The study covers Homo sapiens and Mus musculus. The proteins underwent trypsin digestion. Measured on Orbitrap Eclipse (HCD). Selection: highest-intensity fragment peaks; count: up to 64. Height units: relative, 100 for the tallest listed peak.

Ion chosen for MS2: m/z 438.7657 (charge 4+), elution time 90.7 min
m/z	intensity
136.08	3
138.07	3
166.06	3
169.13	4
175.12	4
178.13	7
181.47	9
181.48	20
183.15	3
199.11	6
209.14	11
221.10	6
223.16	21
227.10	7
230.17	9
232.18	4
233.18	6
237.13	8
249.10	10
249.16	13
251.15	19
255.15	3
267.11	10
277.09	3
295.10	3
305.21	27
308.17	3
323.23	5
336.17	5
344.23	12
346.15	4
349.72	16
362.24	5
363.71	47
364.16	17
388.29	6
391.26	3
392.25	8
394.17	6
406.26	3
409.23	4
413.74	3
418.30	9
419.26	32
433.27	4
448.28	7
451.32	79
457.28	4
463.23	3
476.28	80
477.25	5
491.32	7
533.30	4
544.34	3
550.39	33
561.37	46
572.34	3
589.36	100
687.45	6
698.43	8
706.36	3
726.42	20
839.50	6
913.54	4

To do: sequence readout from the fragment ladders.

In neutral form, the 4+ precursor at m/z 438.7657 has a mass of 1751.034 Da.

The y ions, taken from the C-terminus, build up from water plus a proton (19.018):
y1 451.32: +432.30 = K(+304.21)
y2 550.39: +99.07 = V
y3 687.45: +137.06 = H
y5 913.54: +226.09 = a gap, perhaps E + P
Last y -> MH+ (whole peptide): 838.50 = an open gap

b ions: N-terminus first, starting mass one proton (1.007):
b1 419.26: +418.25 = N with the terminal +304.21
b2 476.28: +57.02 = G
b3 589.36: +113.08 = L/I
b4 726.42: +137.06 = H
b5 839.50: +113.08 = L/I

Putting the steps together: [+304.2071]-NGLHL[226.09]HVK[+304.2071]. This is not a full sequence. L is written for L/I.

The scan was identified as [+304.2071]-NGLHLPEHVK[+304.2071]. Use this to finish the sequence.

226.09: PE, 226.095 by calculation
The peptide's calculated mass is 1751.034 Da.

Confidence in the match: almost certain
Annotated peaks:
| m/z | ion |
|---|---|
| 589.36 | b3 |
| 476.28 | b2 |
| 451.32 | y1 |
| 363.71 | b4²⁺ |
| 561.37 | a3 |
| 550.39 | y2 |
| 419.26 | b1 |
| 305.21 | cleaved tag |
| 223.16 | internal LH-CO |
| 726.42 | b4 |
| 251.15 | internal LH |
| 364.16 | internal PEH |
| 344.23 | y3²⁺ |
| 209.14 | internal HV-CO |
| 267.11 | internal EH |
| 249.10 | internal EH-H2O |
| 237.13 | internal HV |
| 698.43 | a4 |
| 448.28 | a2 |
| 227.10 | internal PE |
| 199.11 | internal PE-CO |
| 687.45 | y3 |
| 839.50 | b5 |
| 477.25 | internal HLPE |
| 346.15 | internal PEH-H2O |
| 913.54 | y5 |
| 533.30 | b7²⁺ |
| 457.28 | y5²⁺ |
| 463.23 | internal PEHV |
| 572.34 | b3-NH3 |
| 391.26 | a1 |
| 308.17 | internal GLH |